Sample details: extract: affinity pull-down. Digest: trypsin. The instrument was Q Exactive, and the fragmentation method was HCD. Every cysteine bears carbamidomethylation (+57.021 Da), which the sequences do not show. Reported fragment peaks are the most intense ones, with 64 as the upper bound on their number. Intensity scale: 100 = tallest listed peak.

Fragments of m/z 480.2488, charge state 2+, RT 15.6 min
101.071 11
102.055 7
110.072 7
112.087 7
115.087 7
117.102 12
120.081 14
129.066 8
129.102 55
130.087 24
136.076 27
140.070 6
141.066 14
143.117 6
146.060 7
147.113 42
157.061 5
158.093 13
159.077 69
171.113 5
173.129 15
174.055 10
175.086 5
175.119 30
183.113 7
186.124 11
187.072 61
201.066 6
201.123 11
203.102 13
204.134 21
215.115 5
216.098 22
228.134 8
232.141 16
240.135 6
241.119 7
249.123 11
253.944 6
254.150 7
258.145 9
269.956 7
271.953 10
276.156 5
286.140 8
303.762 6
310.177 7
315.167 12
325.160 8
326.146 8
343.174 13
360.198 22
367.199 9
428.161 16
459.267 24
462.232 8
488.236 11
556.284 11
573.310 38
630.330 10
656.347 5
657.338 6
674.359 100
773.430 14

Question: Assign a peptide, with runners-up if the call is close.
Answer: DAVTNVQGR - 99%

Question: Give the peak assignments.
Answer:
mz,ion
101.071,imm Q
112.087,imm R-17
143.117,int(AV-28)
158.093,y1-17
159.077,a2
171.113,int(AV)
173.129,int(VT-28)
175.119,y1
183.113,int(VT-18)
187.072,b2
201.123,int(VT)
215.115,y2-17
216.098,int(TN)
228.134,int(VQ)
232.141,y2
258.145,a3
286.140,b3
315.167,int(VTN)
343.174,y3-17
360.198,y3
459.267,y4
556.284,y5-17
573.310,y5
656.347,y6-18
657.338,y6-17
674.359,y6
773.430,y7

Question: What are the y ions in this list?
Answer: y1, y2, y3, y4, y5, y6 and y7.

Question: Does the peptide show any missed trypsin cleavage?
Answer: Missed cleavages: none.

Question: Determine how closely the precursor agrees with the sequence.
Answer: The expected m/z is 480.2489, making the error -0.2 ppm.

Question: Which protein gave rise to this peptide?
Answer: Putative ferric-chelate reductase 1 homolog (CG8399, Q8MSU3), residues 344 to 352 (shared; other genes: 1).